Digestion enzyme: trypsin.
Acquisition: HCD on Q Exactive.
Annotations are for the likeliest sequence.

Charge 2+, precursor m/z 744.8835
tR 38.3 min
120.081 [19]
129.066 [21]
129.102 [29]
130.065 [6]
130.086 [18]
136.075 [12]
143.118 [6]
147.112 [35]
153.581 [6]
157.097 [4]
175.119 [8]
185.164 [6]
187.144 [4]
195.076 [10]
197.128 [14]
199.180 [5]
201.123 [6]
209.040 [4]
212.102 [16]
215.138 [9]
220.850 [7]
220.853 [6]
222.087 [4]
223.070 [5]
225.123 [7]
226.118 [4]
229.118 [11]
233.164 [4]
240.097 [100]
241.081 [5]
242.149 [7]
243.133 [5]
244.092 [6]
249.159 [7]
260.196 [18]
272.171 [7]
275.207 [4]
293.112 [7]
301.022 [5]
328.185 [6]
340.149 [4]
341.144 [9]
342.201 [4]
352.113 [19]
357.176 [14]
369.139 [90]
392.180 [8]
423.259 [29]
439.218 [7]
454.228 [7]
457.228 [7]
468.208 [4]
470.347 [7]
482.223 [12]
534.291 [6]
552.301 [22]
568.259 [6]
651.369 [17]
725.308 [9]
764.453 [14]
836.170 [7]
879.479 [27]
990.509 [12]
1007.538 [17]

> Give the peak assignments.
240.097: b2 | 369.139: b3 | 147.112: y1 | 129.102: y1-18 | 423.259: y3 | 879.479: y7 | 552.301: y4 | 352.113: b3-17 | 130.086: y1-17 | 260.196: y2 | 651.369: y5 | 1007.538: y8 | 212.102: a2 | 357.176: internal LQD | 764.453: y6 | 482.223: b4 | 136.075: Imm-Y | 990.509: y8-17 | 229.118: internal DL | 725.308: b6 | 215.138: internal EL-28 | 341.144: a3 | 392.180: internal VEY | 225.123: internal EL-18 | 454.228: a4 | 293.112: internal EY | 457.228: internal DLVE | 242.149: internal LQ | 534.291: y4-18 | 328.185: internal DLV | 244.092: internal QD | 201.123: internal DL-28 | 223.070: b2-17 | 243.133: internal EL | 342.201: internal LVE | 222.087: b2-18

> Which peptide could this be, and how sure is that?
1) (-17.03)-QQELQDLVEYLK (confident)

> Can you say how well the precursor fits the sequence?
Using the theoretical m/z of 744.8827, one obtains an error of +1.1 ppm.

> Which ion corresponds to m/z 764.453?
At m/z 764.453: y6, corresponding to the last 6 residues (LVEYLK), charge 1+.

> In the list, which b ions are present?
b2, b3, b4 and b6.